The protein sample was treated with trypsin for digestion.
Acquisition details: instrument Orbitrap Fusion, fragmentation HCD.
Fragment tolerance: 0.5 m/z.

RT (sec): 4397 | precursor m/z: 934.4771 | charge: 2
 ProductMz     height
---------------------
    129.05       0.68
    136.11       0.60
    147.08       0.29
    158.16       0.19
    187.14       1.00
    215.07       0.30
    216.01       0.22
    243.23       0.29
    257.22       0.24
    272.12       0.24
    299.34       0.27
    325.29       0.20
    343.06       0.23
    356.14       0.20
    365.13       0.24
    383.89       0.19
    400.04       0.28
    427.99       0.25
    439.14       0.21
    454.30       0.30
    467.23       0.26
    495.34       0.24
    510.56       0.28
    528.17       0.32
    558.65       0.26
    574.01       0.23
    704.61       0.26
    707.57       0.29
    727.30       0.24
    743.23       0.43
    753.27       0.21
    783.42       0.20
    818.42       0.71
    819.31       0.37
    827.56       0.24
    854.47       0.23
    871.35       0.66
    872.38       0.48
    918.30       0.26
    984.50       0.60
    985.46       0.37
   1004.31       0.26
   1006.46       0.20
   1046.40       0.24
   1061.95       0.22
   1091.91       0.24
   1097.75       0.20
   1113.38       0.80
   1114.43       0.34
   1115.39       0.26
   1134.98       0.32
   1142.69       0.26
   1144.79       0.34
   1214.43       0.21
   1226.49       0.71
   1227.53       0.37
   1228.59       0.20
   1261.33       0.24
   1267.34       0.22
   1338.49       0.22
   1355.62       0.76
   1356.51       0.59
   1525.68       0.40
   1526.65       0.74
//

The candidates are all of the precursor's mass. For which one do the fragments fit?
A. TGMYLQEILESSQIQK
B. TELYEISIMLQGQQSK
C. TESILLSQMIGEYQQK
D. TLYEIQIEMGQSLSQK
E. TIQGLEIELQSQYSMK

Answer: E

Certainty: confident
Fragment annotation:
129.05	y1-H2O
136.11	immonium Y
147.08	y1
187.14	a2
215.07	b2
343.06	b3
365.13	y3
400.04	b4
495.34	b5-H2O
528.17	y4
727.30	a7
743.23	y6
827.56	y14++
871.35	y7
984.50	y8
985.46	y8 M+1
1113.38	y9
1114.43	y9 M+1
1226.49	y10
1227.53	y10 M+1
1338.49	y11-NH3
1355.62	y11
1356.51	y11 M+1
1525.68	y13